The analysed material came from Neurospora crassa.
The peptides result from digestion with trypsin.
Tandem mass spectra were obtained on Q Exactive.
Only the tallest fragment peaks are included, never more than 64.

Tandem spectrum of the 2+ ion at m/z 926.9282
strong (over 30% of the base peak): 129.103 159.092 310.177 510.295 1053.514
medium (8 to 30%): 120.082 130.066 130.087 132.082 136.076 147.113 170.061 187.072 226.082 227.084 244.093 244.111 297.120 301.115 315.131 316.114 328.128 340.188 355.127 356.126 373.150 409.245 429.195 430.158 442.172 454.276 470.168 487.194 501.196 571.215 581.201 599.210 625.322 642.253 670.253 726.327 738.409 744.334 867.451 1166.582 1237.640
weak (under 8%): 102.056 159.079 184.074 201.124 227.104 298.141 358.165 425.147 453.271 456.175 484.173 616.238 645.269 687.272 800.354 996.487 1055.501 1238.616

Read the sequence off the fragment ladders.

The precursor ion (m/z 926.9282, charge 2+) has a neutral mass of 1851.842 Da.

y-ion series, C-terminus onward, starting at 19.018 (water plus a proton):
y1 147.113: +128.095 = K
y2 310.177: +163.064 = Y
y3 409.245: +99.068 = V
y4 510.295: +101.050 = T
y5 625.322: +115.027 = D
y6 738.409: +113.087 = L/I
y7 867.451: +129.042 = E
y8 996.487: +129.036 = E
y9 1053.514: +57.027 = G
y10 1166.582: +113.068 = L/I
From the last y ion to the intact peptide (MH+): 686.27 = residues left unassigned

The b-ion series, read from the N-terminus, with a start of 1.007 (one proton):
b2 244.111: +243.104 = a gap consistent with D + K, or D + Q, or E + N, or G + W
b3 373.150: +129.039 = E
b4 487.194: +114.044 = N
b5 616.238: +129.044 = E
b6 687.272: +71.034 = A
b7 800.354: +113.082 = L/I

What the steps support is <gap 243.104>ENEALGEELDTVYK; they leave the rest open. L stands for leucine or isoleucine, which have the same mass.

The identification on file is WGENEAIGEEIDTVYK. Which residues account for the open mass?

WG weighs 243.101, for the gap of 243.104.
Whole peptide: calculated 1851.853 Da, measured 1851.842.

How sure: 0.99
Assignments: 102.056 (Imm-E), 129.103 (y1-H2O), 130.087 (y1-NH3), 136.076 (Imm-Y), 147.113 (y1), 159.092 (Imm-W), 187.072 (internal GE), 201.124 (internal TV), 226.082 (internal EN-H2O), 244.093 (internal EN), 244.111 (b2), 297.120 (internal NEA-H2O), 301.115 (internal GEN), 310.177 (y2), 315.131 (internal NEA), 316.114 (internal GEE), 358.165 (internal EID), 373.150 (b3), 409.245 (y3), 430.158 (internal GENE), 470.168 (b4-NH3), 487.194 (b4), 510.295 (y4), 599.210 (b5-NH3), 616.238 (b5), 625.322 (y5), 670.253 (b6-NH3), 687.272 (b6), 738.409 (y6), 800.354 (b7), 867.451 (y7), 996.487 (y8), 1053.514 (y9), 1166.582 (y10), 1237.640 (y11)